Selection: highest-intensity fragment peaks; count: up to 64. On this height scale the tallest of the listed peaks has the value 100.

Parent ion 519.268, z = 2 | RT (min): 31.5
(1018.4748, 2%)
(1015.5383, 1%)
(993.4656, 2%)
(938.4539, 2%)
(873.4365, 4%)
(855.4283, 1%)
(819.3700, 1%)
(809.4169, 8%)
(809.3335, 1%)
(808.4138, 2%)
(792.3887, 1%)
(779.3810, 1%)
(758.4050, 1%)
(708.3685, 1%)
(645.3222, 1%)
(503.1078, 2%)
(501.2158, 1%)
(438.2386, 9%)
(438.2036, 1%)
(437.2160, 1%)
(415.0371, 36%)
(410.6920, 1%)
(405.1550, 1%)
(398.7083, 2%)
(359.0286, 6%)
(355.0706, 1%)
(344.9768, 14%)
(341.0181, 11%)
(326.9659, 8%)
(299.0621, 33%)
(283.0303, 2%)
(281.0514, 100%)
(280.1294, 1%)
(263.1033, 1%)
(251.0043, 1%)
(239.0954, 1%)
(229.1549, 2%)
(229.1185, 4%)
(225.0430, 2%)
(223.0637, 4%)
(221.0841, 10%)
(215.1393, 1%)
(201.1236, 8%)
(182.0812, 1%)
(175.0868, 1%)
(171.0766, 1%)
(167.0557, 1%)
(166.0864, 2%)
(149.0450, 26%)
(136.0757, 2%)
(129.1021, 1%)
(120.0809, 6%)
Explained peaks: y1+ (166.0864); y2+ (280.1294); y6+ (708.3685); y7+ (809.4169); y8+ (938.4539); b2+ (229.1185); b7+ (758.4050); y2-NH3+ (263.1033); y7-NH3+ (792.3887); b8-NH3+ (855.4283); a2+ (201.1236); imm. F (120.0809)
Shortlist: {"VETKATQNF": 0.90}
PTMs: none
Elemental formula: C45H72N12O16
Matched intensity: 11%
Bonds covered: 5 of 8
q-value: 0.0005
Protein: Tetratricopeptide repeat protein 7A (TTC7A, Q9ULT0)
Position in protein: 271-279
Residues the ladder does not order: K4-Q7

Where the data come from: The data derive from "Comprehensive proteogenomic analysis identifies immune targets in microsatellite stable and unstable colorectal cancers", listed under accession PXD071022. The sample was sourced from Homo sapiens. Experimental condition: material: primary tumor tissue (large intestine); clinical group: colorectal adenocarcinoma; extract: HLA class I peptides (W6/32 immunoprecipitation). No digest: the peptides were measured without adding a protease. Measurements were performed with Orbitrap Ascend as the instrument.